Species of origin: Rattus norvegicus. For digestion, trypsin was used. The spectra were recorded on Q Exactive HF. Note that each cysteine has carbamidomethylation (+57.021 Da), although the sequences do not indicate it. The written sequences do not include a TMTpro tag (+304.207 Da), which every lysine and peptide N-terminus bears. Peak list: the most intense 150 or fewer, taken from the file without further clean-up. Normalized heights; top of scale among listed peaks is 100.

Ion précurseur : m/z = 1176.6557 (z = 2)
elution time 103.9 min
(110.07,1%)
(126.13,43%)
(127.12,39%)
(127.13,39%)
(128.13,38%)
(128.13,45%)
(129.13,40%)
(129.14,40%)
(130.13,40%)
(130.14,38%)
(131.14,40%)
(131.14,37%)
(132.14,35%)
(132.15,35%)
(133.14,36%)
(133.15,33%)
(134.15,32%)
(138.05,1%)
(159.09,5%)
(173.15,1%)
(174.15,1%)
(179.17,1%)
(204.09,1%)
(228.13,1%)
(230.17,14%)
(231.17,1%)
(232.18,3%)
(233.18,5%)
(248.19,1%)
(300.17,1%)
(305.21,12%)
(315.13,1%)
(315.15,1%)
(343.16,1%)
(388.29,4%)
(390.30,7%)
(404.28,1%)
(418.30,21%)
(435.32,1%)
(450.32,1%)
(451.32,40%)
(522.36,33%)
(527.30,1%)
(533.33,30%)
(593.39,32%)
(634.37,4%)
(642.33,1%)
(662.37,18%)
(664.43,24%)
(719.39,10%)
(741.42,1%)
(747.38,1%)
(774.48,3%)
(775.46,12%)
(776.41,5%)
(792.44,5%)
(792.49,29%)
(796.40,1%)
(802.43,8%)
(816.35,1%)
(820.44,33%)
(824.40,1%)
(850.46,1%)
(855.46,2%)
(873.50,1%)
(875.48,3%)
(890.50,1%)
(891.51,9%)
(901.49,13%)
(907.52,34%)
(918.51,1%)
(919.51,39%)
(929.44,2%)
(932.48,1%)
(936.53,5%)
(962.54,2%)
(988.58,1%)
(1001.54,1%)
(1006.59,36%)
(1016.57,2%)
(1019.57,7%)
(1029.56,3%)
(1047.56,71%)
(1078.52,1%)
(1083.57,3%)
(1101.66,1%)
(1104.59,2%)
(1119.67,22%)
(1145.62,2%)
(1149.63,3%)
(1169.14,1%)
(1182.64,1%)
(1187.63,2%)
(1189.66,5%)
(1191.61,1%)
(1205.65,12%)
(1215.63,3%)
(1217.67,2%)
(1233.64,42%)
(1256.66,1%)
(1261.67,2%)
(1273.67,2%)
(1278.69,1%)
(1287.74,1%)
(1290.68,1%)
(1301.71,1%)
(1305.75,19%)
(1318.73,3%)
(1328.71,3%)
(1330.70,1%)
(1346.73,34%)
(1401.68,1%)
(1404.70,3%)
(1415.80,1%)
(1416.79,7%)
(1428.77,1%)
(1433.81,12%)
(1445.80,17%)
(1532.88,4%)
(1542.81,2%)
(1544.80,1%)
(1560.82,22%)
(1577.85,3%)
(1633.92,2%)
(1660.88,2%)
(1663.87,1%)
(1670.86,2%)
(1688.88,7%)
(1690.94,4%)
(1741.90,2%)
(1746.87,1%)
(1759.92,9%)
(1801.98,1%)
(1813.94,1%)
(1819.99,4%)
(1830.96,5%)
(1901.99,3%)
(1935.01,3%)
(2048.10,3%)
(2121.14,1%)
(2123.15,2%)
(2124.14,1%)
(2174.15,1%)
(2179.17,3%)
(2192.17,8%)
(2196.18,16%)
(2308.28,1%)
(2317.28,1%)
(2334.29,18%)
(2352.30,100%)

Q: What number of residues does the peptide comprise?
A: 16 residues in total.

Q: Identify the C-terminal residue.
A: Lysine (K)

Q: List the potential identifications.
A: LDEGTVQWIVDQAAAK 99%

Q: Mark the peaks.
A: 126.13 reporter; 127.12 reporter; 127.13 reporter; 128.13 reporter; 128.13 reporter; 129.13 reporter; 129.14 reporter; 130.13 reporter; 130.14 reporter; 131.14 reporter; 131.14 reporter; 132.14 reporter; 132.15 reporter; 133.14 reporter; 133.15 reporter; 134.15 reporter; 159.09 imm W; 228.13 int(VQ); 300.17 int(WI); 305.21 whole tag; 315.13 int(DQA); 315.15 int(QW); 343.16 int(VDQ); 390.30 a1; 418.30 b1; 451.32 y1; 522.36 y2; 527.30 int(VQWI); 533.33 b2; 593.39 y3; 634.37 a3; 662.37 b3; 664.43 y4; 719.39 b4; 775.46 y5-NH3; 792.44 a5; 792.49 y5; 802.43 b5-H2O; 820.44 b5; 891.51 a6; 901.49 b6-H2O; 907.52 y6; 919.51 b6; 988.58 y7-H2O; 1006.59 y7; 1019.57 a7; 1029.56 b7-H2O; 1047.56 b7; 1101.66 y8-H2O; 1119.67 y8; 1205.65 a8; 1215.63 b8-H2O; 1233.64 b8; 1287.74 y9-H2O; 1305.75 y9; 1318.73 a9; 1328.71 b9-H2O; 1346.73 b9; 1415.80 y10-H2O; 1416.79 y10-NH3; 1428.77 b10-NH3; 1433.81 y10; 1445.80 b10; 1532.88 y11; 1542.81 b11-H2O; 1560.82 b11; 1633.92 y12; 1660.88 a12; 1670.86 b12-H2O; 1688.88 b12; 1690.94 y13; 1741.90 b13-H2O; 1759.92 b13; 1801.98 y14-H2O; 1813.94 b14-NH3; 1819.99 y14; 1830.96 b14; 1901.99 b15; 1935.01 y15; 2352.30 precursor

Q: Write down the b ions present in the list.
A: b1, b2, b3, b4, b5, b6, b7, b8, b9, b10, b11, b12, b13, b14 and b15.

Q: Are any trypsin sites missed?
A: It has none.